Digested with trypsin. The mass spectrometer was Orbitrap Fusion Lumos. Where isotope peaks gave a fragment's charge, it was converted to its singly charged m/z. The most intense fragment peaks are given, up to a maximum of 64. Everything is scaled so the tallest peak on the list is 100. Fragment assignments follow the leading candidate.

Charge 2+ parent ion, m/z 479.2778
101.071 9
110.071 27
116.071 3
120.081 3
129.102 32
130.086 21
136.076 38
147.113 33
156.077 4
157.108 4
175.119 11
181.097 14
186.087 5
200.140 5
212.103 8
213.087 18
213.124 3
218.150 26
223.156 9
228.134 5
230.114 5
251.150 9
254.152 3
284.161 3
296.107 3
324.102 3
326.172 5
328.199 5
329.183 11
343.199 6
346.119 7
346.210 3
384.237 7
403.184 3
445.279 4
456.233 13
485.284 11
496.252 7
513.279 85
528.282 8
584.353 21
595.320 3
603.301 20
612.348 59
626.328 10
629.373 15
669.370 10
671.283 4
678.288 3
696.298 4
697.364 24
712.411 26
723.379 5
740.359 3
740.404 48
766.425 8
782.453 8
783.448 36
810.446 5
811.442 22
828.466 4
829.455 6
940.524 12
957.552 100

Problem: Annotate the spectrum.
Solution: 101.07 imm Q; 129.10 y1-H2O; 130.09 y1-NH3; 147.11 y1; 200.14 y2-H2O; 218.15 y2; 228.13 int GGL; 328.20 y3-H2O; 329.18 y3-NH3; 346.21 y3; 384.24 b4; 445.28 y4; 485.28 a5; 496.25 b5-NH3; 513.28 b5; 584.35 a6; 595.32 b6-NH3; 612.35 b6; 712.41 a7; 723.38 b7-NH3; 740.40 b7; 783.45 a8; 811.44 b8; 957.55 precursor

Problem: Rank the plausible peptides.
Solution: RGGLEVQAK
Posterior probability: 99%

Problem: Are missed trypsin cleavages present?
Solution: Missed sites: 1, after R1.